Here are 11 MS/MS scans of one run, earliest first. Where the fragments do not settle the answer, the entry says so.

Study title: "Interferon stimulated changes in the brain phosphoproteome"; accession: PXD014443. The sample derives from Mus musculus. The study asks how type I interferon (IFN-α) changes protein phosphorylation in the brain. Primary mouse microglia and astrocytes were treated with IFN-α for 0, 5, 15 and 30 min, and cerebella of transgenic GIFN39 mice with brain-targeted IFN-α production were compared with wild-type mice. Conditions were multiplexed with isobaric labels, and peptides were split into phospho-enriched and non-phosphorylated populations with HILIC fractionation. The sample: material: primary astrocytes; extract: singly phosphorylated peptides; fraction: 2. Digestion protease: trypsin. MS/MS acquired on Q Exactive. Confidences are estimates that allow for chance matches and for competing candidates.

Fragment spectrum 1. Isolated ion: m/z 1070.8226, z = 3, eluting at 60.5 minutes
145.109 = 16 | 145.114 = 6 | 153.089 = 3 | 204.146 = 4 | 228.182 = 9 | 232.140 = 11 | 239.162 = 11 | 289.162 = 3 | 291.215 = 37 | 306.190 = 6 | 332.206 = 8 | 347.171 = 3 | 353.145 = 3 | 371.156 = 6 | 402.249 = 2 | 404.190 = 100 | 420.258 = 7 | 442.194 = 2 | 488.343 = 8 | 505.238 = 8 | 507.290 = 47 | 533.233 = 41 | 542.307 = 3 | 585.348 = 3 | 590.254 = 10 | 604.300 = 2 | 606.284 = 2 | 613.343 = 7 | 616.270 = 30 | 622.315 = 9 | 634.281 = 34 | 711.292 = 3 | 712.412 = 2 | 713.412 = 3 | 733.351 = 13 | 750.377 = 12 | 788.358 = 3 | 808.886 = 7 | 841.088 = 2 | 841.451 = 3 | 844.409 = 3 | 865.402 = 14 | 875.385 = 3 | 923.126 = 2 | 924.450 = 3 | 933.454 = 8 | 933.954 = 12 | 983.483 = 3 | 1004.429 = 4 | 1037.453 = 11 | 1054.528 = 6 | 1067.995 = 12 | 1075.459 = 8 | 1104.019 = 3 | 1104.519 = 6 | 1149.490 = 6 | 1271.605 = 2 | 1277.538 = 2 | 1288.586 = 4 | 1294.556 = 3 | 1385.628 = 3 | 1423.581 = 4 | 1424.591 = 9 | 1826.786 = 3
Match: [+144.1021]-SGDETPGSEAPGDK[+144.1021]AVEEQGDDQDSEK[+144.1021] selected as M+1
Confidence in the match: very strong, 99%
Alternatives: none
Assigned peaks: intact tag = 145.109, a(1) = 204.146, b(1) = 232.140, b(2) = 289.162, y(1) = 291.215, int PGSE = 371.156, y(2)-H2O = 402.249, b(3) = 404.190, y(2) = 420.258, int PGSEA = 442.194, a(4) = 505.238, y(3) = 507.290, b(4) = 533.233, int PGDK[+144.1021] = 542.307, y(4)-H2O = 604.300, a(5) = 606.284, int PGDK[+144.1021]A = 613.343, b(5)-H2O = 616.270, y(4) = 622.315, b(5) = 634.281, int PGDK[+144.1021]AV = 712.412, int PGDK[+144.1021]AV iso1 = 713.412, y(5)-NH3 = 733.351, y(5) = 750.377, b(7) = 788.358, b(14)(2+) = 808.886, b(15)(2+) = 844.409, y(6) = 865.402, b(8) = 875.385, y(14)-H2O(2+) = 924.450, y(14)(2+) = 933.454, y(14)(2+) iso1 = 933.954, b(9) = 1004.429, y(8) = 1037.453, y(17)(2+) = 1067.995, b(10) = 1075.459, y(10)-NH3 = 1277.538, y(22)(2+) = 1288.586, y(10) = 1294.556, y(11) = 1423.581, y(11) iso1 = 1424.591

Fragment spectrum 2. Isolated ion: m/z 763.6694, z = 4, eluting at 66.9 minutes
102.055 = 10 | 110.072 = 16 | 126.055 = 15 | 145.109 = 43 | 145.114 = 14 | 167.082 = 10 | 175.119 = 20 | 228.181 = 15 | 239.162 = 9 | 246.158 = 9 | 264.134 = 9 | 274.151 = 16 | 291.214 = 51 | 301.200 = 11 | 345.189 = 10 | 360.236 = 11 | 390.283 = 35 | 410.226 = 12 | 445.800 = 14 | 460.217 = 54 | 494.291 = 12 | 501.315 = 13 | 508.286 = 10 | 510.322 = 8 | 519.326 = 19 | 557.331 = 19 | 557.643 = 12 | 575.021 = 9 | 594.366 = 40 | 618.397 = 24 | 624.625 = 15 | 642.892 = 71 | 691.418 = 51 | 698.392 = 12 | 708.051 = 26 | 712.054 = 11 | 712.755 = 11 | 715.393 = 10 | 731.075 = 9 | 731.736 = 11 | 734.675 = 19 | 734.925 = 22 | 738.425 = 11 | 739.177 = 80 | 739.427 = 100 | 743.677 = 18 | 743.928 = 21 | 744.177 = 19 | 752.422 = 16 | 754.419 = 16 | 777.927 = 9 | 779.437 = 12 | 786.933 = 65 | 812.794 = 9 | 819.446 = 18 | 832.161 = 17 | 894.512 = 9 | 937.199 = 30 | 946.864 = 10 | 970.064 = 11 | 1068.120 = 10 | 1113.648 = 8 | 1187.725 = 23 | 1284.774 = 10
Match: [+144.1021]-EADSK[+144.1021]PVS[+79.9663]Q[+0.9840]K[+144.1021]SPPPAEK[+144.1021]VEVK[+144.1021]
Confidence in the match: weak, 60%
Alternatives: [+144.1021]-EADSK[+144.1021]PVSQK[+144.1021]S[+79.9663]PPPAEK[+144.1021]VEVK[+144.1021] selected as M+1 (very weak, 25%); [+144.1021]-EADSK[+144.1021]PVS[+79.9663]QK[+144.1021]SPPPAEK[+144.1021]VEVK[+144.1021] selected as M+1 (very weak, 5%)
Assigned peaks, assuming the first: immonium E = 102.055, intact tag = 145.109, a(1) = 246.158, b(1) = 274.151, y(1) = 291.214, b(2) = 345.189, int SK[+144.1021] = 360.236, y(2) = 390.283, b(5)(2+) = 410.226, y(5)(2+) = 445.800, b(3) = 460.217, y(3)-H2O = 501.315, b(7)(2+) = 508.286, y(6)(2+) = 510.322, y(3) = 519.326, y(8)(2+) = 594.366, y(4) = 618.397, y(9)(2+) = 642.892, y(10)(2+) = 691.418, precursor-H3PO4(4+) = 739.177, precursor-H3PO4(4+) iso1 = 739.427, b(11)-H3PO4(2+) = 786.933, b(5) = 819.446, y(14)-H3PO4(2+) = 970.064, y(16)-H3PO4(2+) = 1068.120, y(8) = 1187.725, y(9) = 1284.774

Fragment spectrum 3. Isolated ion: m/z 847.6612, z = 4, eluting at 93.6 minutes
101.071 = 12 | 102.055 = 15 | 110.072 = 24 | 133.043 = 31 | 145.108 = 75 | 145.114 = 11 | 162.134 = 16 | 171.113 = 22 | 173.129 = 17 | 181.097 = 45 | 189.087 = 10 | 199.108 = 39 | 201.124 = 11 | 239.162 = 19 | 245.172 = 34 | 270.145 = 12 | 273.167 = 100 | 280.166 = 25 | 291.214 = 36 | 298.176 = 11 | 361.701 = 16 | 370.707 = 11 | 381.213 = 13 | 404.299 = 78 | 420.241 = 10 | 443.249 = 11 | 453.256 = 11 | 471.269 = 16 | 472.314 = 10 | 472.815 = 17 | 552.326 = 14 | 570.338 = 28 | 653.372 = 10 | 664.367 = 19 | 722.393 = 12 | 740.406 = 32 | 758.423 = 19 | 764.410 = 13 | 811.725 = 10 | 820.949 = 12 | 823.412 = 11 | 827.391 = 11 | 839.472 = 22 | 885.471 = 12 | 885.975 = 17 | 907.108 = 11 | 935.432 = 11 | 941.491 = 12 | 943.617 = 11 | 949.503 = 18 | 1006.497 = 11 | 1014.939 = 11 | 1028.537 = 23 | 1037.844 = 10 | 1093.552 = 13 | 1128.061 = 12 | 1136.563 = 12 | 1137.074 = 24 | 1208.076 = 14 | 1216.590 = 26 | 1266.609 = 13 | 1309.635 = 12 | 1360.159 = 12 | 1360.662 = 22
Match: [+144.1021]-QPTVTSVC[+57.0215]SESAQELAEGQRRGS[+79.9663]QGDIK[+144.1021] selected as M+1
Confidence in the match: very strong, 99%
Alternatives: none
Assigned peaks: immonium Q = 101.071, immonium E = 102.055, immonium C(cam) = 133.043, intact tag = 145.108, int PT-CO = 171.113, int TV-CO = 173.129, int PT-H2O = 181.097, int TS = 189.087, int PT = 199.108, int TV = 201.124, a(1) = 245.172, b(1) = 273.167, y(4)-NH3(2+) = 280.166, y(1) = 291.214, int PTV = 298.176, y(2) = 404.299, b(3)-H2O = 453.256, b(3) = 471.269, b(4)-H2O = 552.326, b(4) = 570.338, b(5)-H2O = 653.372, y(11)-H3PO4(2+) = 664.367, b(6)-H2O = 740.406, b(6) = 758.423, y(13)-H3PO4(2+) = 764.410, y(14)-H3PO4(2+) = 820.949, b(7)-H2O = 839.472, y(15)-H3PO4(2+) = 885.471, y(15)-H3PO4(2+) iso1 = 885.975, y(16)-H3PO4(2+) = 949.503, y(18)-H3PO4(2+) = 1028.537, y(20)-H3PO4(2+) = 1136.563, y(20)-H3PO4(2+) iso1 = 1137.074, y(21)-H3PO4(2+) = 1216.590, y(23)-H3PO4(2+) = 1309.635, y(24)-H3PO4(2+) = 1360.159, y(24)-H3PO4(2+) iso1 = 1360.662

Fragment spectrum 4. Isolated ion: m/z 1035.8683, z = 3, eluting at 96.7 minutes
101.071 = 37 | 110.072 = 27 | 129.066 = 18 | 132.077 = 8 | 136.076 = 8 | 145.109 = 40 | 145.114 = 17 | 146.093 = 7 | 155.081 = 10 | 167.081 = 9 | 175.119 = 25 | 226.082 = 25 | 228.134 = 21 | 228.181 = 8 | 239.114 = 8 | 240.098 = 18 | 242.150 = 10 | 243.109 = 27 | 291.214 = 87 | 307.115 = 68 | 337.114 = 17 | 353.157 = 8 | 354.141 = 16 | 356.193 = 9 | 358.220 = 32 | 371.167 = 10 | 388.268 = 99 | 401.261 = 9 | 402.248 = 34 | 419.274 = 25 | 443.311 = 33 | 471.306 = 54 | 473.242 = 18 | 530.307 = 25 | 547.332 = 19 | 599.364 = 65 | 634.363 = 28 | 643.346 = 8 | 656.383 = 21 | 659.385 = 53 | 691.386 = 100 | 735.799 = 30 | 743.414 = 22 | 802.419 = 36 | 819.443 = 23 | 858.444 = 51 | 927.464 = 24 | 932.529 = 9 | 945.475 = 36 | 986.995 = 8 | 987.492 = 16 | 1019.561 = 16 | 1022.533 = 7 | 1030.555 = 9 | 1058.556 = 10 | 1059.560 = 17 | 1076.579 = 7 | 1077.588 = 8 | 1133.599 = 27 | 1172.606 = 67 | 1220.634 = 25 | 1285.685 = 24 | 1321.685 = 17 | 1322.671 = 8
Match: [+144.1021]-VGGLQGSDSLNIQQNQTSGGSLQGSQQK[+144.1021] selected as M+1
Confidence in the match: strong, 85%
Alternatives: [+144.1021]-VGGLQGSDSLNIQQN[+0.9840]QTSGGSLQGSQQK[+144.1021] (very weak, 5%)
Assigned peaks, assuming the first: immonium Q = 101.071, intact tag = 145.109, int LN = 228.134, int LQ = 242.150, int QN = 243.109, y(1) = 291.214, int NIQ = 356.193, b(3) = 358.220, int QQN = 371.167, y(2)-H2O = 401.261, y(2)-NH3 = 402.248, y(2) = 419.274, a(4) = 443.311, b(4) = 471.306, y(3)-NH3 = 530.307, y(3) = 547.332, b(5) = 599.364, y(4) = 634.363, b(6) = 656.383, y(5) = 691.386, b(7) = 743.414, y(6)-NH3 = 802.419, y(6) = 819.443, b(8) = 858.444, b(9)-H2O = 927.464, y(7) = 932.529, b(9) = 945.475, y(8) = 1019.561, b(10) = 1058.556, y(9)-NH3 = 1059.560, y(9) = 1076.579, y(9) iso1 = 1077.588, y(10) = 1133.599, b(11) = 1172.606, y(11) = 1220.634, b(12) = 1285.685, y(12) = 1321.685

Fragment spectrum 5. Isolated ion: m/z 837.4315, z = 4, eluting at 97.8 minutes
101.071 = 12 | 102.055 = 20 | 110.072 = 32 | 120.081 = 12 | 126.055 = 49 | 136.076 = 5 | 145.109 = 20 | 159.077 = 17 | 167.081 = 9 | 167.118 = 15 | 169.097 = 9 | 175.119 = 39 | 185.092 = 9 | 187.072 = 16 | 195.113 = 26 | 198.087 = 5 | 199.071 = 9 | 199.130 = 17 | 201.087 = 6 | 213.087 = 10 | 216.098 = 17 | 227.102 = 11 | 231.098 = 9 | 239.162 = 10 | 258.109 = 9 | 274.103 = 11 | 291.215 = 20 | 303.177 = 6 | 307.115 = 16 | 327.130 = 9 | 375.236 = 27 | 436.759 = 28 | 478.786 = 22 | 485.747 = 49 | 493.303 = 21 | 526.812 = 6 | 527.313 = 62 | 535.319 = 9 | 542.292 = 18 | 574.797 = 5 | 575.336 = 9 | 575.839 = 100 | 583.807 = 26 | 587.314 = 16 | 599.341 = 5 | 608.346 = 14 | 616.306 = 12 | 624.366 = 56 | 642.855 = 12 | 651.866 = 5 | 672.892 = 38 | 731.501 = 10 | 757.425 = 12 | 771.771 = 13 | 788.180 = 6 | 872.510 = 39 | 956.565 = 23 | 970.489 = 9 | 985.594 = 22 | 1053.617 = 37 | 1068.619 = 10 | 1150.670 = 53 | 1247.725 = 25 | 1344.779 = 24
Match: [+144.1021]-SK[+144.1021]GS[+79.9663]LEITESQSADAEPPPPPK[+144.1021]PDLSR selected as M+1
Confidence in the match: weak, 50%
Alternatives: [+144.1021]-S[+79.9663]K[+144.1021]GSLEITESQSADAEPPPPPK[+144.1021]PDLSR selected as M+1 (weak, 40%)
Assigned peaks, assuming the first: immonium Q = 101.071, immonium E = 102.055, intact tag = 145.109, int SA = 159.077, int PP-CO = 167.118, y(1) = 175.119, int PD-CO = 185.092, int AD = 187.072, int PP = 195.113, int SQ-H2O = 198.087, int AE = 201.087, int PD = 213.087, int SQ = 216.098, int EP = 227.102, int TE = 231.098, int ADA = 258.109, int SAD = 274.103, y(3) = 375.236, b(6)-H3PO4(2+) = 436.759, y(7)(2+) = 478.786, b(6)(2+) = 485.747, b(7)-H3PO4(2+) = 493.303, y(8)(2+) = 527.313, b(7)(2+) = 542.292, y(9)(2+) = 575.839, b(8)-H2O(2+) = 583.807, y(5) = 587.314, b(9)-H3PO4(2+) = 608.346, y(10)(2+) = 624.366, b(10)-H3PO4(2+) = 651.866, y(11)(2+) = 672.892, b(6)-H3PO4 = 872.510, y(7) = 956.565, b(6) = 970.489, b(7)-H3PO4 = 985.594, y(8) = 1053.617, y(9) = 1150.670, y(10) = 1247.725, y(11) = 1344.779

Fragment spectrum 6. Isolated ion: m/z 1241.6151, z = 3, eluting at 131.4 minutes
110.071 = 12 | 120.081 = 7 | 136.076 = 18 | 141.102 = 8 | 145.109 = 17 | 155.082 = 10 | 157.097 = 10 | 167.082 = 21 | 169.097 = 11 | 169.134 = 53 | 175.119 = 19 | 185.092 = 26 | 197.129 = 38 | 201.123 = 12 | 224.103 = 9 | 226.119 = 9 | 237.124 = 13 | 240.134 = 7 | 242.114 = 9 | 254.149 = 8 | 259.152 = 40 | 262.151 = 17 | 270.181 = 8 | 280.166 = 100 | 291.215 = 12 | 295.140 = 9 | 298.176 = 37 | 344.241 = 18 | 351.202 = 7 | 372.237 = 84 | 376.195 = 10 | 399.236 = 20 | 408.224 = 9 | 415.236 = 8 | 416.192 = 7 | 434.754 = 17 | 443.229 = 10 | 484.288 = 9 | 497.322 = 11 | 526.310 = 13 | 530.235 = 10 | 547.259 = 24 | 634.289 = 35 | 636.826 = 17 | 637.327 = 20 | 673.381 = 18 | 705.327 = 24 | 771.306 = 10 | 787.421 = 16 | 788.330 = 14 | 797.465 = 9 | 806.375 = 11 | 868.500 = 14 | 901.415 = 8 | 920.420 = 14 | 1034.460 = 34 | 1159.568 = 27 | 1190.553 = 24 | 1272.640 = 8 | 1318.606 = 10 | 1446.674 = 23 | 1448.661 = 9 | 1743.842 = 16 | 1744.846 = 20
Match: [+144.1021]-NIPGFNNSGNISSAPVTYPSIGAQGVNNTASGNNSR selected as M+2
Confidence in the match: very strong, 99%
Alternatives: none
Assigned peaks: immonium F = 120.081, immonium Y = 136.076, int AP-CO = 141.102, intact tag = 145.109, int PG = 155.082, int GV = 157.097, int PS-H2O = 167.082, int AP = 169.097, int PV-CO = 169.134, y(1) = 175.119, int PS = 185.092, int PV = 197.129, int IS = 201.123, b(1) = 259.152, y(2) = 262.151, int PVT-H2O = 280.166, int PVT = 298.176, a(2) = 344.241, b(2) = 372.237, y(3) = 376.195, int IPGF = 415.236, int PGFN = 416.192, b(4) = 526.310, y(5)-NH3 = 530.235, y(5) = 547.259, y(6) = 634.289, b(5) = 673.381, y(7) = 705.327, b(6) = 787.421, y(8) = 806.375, y(9) = 920.420, y(10) = 1034.460, b(10) = 1159.568, y(12) = 1190.553, b(11) = 1272.640, y(13) = 1318.606, y(15) = 1446.674, y(18) = 1743.842, y(18) iso1 = 1744.846

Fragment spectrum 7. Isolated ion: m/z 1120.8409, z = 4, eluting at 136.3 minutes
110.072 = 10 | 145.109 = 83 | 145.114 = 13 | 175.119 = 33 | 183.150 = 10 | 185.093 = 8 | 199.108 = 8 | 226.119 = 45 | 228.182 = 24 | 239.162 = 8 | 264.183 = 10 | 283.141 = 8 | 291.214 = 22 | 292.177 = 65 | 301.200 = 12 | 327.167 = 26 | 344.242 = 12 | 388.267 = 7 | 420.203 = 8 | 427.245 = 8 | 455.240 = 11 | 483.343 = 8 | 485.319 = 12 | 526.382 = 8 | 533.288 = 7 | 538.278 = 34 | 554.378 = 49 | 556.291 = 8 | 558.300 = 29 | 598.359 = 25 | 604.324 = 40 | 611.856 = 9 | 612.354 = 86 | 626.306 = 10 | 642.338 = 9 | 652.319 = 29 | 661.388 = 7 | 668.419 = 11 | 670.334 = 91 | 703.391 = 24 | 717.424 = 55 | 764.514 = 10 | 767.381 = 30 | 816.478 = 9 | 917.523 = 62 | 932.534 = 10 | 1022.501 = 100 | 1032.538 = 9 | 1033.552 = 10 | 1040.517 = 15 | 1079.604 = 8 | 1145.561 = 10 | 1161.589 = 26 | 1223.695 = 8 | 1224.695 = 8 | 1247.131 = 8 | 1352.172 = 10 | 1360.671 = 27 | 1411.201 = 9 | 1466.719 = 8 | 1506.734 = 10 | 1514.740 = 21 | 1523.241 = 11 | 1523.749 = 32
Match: [+144.1021]-FYTNPIAK[+144.1021]PIPQTPESVGN[+0.9840]K[+144.1021]NNSSSNVEDTIVALNMR selected as M+1
Confidence in the match: very weak, 20%
Alternatives: [+144.1021]-FYTNPIAK[+144.1021]PIPQTPESVGNK[+144.1021]NN[+0.9840]SSSNVEDTIVALNMR selected as M+1 (very weak, 20%); [+144.1021]-FYTNPIAK[+144.1021]PIPQTPESVGNK[+144.1021]NNSSSNVEDTIVALNMR selected as M+2 (very weak, 15%); [+144.1021]-FYTNPIAK[+144.1021]PIPQTPESVGNK[+144.1021]N[+0.9840]NSSSNVEDTIVALNMR selected as M+1 (very weak, 15%)
Assigned peaks, assuming the first: intact tag = 145.109, y(1) = 175.119, int TP = 199.108, int PQ = 226.119, a(1) = 264.183, b(1) = 292.177, int PQT = 327.167, int AK[+144.1021] = 344.242, y(3) = 420.203, a(2) = 427.245, b(2) = 455.240, int K[+144.1021]PI = 483.343, y(4) = 533.288, b(3)-H2O = 538.278, int PIAK[+144.1021] = 554.378, b(3) = 556.291, y(5) = 604.324, b(8)(2+) = 612.354, a(4) = 642.338, b(4)-H2O = 652.319, b(4) = 670.334, y(6) = 703.391, b(10)(2+) = 717.424, int PIAK[+144.1021]PI = 764.514, b(5) = 767.381, y(7) = 816.478, y(8) = 917.523, y(9) = 1032.538, y(20)-H2O(2+) = 1145.561, y(10) = 1161.589, b(8) = 1223.695, b(8) iso1 = 1224.695, y(24)-NH3(2+) = 1352.172, y(24)(2+) = 1360.671, y(25)(2+) = 1411.201, y(26)-NH3(2+) = 1466.719, y(27)-H2O(2+) = 1514.740, y(27)(2+) = 1523.749

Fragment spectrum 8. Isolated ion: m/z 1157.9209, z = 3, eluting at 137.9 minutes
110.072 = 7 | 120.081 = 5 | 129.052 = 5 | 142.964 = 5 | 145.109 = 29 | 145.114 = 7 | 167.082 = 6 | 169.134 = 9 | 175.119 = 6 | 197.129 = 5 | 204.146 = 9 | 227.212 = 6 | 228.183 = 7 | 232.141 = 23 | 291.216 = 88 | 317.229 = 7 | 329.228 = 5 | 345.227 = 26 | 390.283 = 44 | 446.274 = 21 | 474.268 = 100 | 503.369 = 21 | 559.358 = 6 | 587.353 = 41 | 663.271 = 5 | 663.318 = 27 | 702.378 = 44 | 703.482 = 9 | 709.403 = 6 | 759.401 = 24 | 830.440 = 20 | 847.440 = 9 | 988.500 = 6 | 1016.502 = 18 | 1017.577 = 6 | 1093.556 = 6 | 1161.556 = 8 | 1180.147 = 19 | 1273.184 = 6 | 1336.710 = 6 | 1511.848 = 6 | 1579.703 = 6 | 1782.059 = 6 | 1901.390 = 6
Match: [+144.1021]-SLELN[+0.9840]GAGEPVEGAPRAS[+79.9663]PGPGGLSGGESLLVK[+144.1021]
Confidence in the match: strong, 90%
Alternatives: none
Assigned peaks: intact tag = 145.109, int PV-CO = 169.134, int PV = 197.129, a(1) = 204.146, b(1) = 232.141, y(1) = 291.216, a(2) = 317.229, b(2) = 345.227, y(2) = 390.283, a(3) = 446.274, b(3) = 474.268, y(3) = 503.369, a(4) = 559.358, b(4) = 587.353, b(5) = 702.378, y(5) = 703.482, b(6) = 759.401, b(7) = 830.440, b(9) = 1016.502, y(28)-H3PO4(2+) = 1336.710, y(15) = 1511.848

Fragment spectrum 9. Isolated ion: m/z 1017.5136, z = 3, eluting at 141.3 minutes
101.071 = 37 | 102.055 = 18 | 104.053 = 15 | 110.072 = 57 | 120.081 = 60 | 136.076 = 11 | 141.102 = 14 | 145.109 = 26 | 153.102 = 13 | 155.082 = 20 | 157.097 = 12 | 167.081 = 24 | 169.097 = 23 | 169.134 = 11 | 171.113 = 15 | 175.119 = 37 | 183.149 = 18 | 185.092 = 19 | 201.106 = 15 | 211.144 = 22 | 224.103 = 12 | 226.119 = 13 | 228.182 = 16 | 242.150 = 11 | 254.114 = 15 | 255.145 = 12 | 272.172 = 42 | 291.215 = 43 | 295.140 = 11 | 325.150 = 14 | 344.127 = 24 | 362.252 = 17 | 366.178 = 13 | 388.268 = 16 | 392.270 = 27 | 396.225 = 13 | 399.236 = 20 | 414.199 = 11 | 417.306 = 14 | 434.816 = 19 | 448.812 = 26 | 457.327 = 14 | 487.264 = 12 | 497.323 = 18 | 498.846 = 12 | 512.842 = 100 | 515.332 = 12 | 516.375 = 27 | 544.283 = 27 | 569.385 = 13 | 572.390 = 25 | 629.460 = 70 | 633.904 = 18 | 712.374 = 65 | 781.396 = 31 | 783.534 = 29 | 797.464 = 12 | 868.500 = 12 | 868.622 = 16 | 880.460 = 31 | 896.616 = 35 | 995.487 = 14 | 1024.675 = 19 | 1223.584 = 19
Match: [+144.1021]-K[+144.1021]VLPGIQLEMEDSPMDVS[+79.9663]PAGSQPR selected as M+1
Confidence in the match: very strong, 98%
Alternatives: none
Assigned peaks: immonium Q = 101.071, immonium E = 102.055, immonium M = 104.053, int PA-CO = 141.102, intact tag = 145.109, int PG = 155.082, int SP-CO = 157.097, int SP-H2O = 167.081, int PA = 169.097, int GI = 171.113, y(1) = 175.119, int LP-CO = 183.149, int SP = 185.092, int LP = 211.144, int QP = 226.119, int IQ = 242.150, y(2)-NH3 = 255.145, y(2) = 272.172, int PMD = 344.127, b(5)(2+) = 392.270, int PGIQ = 396.225, b(1) = 417.306, b(6)(2+) = 448.812, y(4) = 487.264, b(7)(2+) = 512.842, b(2) = 516.375, y(5) = 544.283, b(8)(2+) = 569.385, b(3) = 629.460, b(9)(2+) = 633.904, y(7) = 712.374, y(8)-H3PO4 = 781.396, b(5) = 783.534, a(6) = 868.622, y(9)-H3PO4 = 880.460, b(6) = 896.616, y(10)-H3PO4 = 995.487, b(7) = 1024.675, y(12)-H3PO4 = 1223.584

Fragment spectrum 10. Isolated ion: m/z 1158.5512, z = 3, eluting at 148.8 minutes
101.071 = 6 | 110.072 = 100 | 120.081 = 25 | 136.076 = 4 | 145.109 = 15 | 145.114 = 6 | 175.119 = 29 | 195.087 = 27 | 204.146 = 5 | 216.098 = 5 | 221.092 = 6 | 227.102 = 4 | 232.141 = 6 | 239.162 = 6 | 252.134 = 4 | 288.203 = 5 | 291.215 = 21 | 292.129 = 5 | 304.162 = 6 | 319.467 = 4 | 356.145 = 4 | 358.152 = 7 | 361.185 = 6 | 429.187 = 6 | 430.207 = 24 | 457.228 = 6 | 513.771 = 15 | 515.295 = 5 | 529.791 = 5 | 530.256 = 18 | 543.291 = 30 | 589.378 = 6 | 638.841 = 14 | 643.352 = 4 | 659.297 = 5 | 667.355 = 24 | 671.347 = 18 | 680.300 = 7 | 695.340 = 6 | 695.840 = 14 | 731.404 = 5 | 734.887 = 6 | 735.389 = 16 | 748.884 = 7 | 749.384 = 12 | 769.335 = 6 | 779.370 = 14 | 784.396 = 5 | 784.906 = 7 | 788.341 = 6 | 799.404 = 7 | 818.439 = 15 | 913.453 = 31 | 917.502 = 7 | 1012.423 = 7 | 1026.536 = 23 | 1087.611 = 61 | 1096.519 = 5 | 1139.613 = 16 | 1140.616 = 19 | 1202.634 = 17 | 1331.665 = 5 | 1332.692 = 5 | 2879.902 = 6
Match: [+144.1021]-SES[+79.9663]LQQNLLHGYAFSQDEN[+0.9840]GIVSQSEVIR
Confidence in the match: strong, 90%
Alternatives: none
Assigned peaks: immonium Q = 101.071, immonium H = 110.072, immonium F = 120.081, immonium Y = 136.076, intact tag = 145.109, y(1) = 175.119, int HG = 195.087, a(1) = 204.146, int SQ = 216.098, int GY = 221.092, b(1) = 232.141, y(2) = 288.203, int GYA = 292.129, int HGY = 358.152, b(2) = 361.185, int HGYA = 429.187, b(3)-H3PO4 = 430.207, b(4)-H3PO4 = 543.291, b(10)-H3PO4(2+) = 638.841, b(11)-H3PO4(2+) = 667.355, b(5)-H3PO4 = 671.347, y(6) = 731.404, b(12)-H3PO4(2+) = 748.884, b(5) = 769.335, y(14)-NH3(2+) = 779.370, b(13)-H3PO4(2+) = 784.396, b(6)-H3PO4 = 799.404, y(7) = 818.439, b(7)-H3PO4 = 913.453, y(8) = 917.502, b(8)-H3PO4 = 1026.536, y(10) = 1087.611, b(9)-H3PO4 = 1139.613, b(9)-H3PO4 iso1 = 1140.616, y(11) = 1202.634, y(12) = 1331.665

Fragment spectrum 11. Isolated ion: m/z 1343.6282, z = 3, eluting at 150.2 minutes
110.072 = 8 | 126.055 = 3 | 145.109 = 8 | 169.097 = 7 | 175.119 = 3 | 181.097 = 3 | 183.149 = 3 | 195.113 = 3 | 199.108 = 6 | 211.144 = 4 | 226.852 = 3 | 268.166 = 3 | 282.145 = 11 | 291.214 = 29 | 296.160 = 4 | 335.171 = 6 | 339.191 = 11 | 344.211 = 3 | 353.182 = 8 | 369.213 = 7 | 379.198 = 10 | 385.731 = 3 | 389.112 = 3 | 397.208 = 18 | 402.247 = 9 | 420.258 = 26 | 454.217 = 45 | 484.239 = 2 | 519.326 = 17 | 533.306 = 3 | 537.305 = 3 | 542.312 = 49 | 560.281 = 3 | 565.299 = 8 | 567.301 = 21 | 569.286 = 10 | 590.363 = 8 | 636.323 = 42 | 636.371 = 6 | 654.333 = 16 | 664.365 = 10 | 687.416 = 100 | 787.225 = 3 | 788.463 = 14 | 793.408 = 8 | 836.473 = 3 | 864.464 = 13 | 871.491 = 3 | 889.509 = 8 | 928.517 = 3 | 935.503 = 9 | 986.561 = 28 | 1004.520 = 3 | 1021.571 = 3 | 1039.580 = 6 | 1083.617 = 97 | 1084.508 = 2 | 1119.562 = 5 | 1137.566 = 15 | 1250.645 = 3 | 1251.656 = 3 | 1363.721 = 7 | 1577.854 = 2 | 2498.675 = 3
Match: [+144.1021]-GHDLSPLASDILTNTSGS[+79.9663]M[+15.9949]DEGDDYLPPTTPAVEK[+144.1021] selected as M+1
Confidence in the match: very weak, 30%
Alternatives: [+144.1021]-GHDLSPLASDILTNTS[+79.9663]GSM[+15.9949]DEGDDYLPPTTPAVEK[+144.1021] selected as M+1 (very weak, 30%); [+144.1021]-GHDLSPLASDILTNT[+79.9663]SGSM[+15.9949]DEGDDYLPPTTPAVEK[+144.1021] selected as M+1 (very weak, 15%); [+144.1021]-GHDLSPLASDILT[+79.9663]NTSGSM[+15.9949]DEGDDYLPPTTPAVEK[+144.1021] selected as M+1 (very weak, 15%)
Assigned peaks, assuming the first: immonium H = 110.072, intact tag = 145.109, int PA = 169.097, int PT-H2O = 181.097, int PL-CO = 183.149, int PP = 195.113, int PT = 199.108, int PL = 211.144, int PAV = 268.166, y(1) = 291.214, int PPT = 296.160, b(2) = 339.191, y(5)(2+) = 344.211, int SPLA = 369.213, y(6)-H2O(2+) = 385.731, int PPTT = 397.208, y(2)-H2O = 402.247, y(2) = 420.258, b(3) = 454.217, int PLASD = 484.239, y(3) = 519.326, y(9)-H2O(2+) = 533.306, y(9)(2+) = 542.312, b(10)-H2O(2+) = 560.281, int PPTTPA = 565.299, b(4) = 567.301, b(10)(2+) = 569.286, y(4) = 590.363, b(5)-H2O = 636.323, b(5) = 654.333, y(5) = 687.416, y(6) = 788.463, a(7) = 836.473, b(7) = 864.464, y(7) = 889.509, b(8) = 935.503, y(8) = 986.561, b(9)-H2O = 1004.520, y(9) = 1083.617, b(10)-H2O = 1119.562, b(10) = 1137.566, b(11) = 1250.645, b(11) iso1 = 1251.656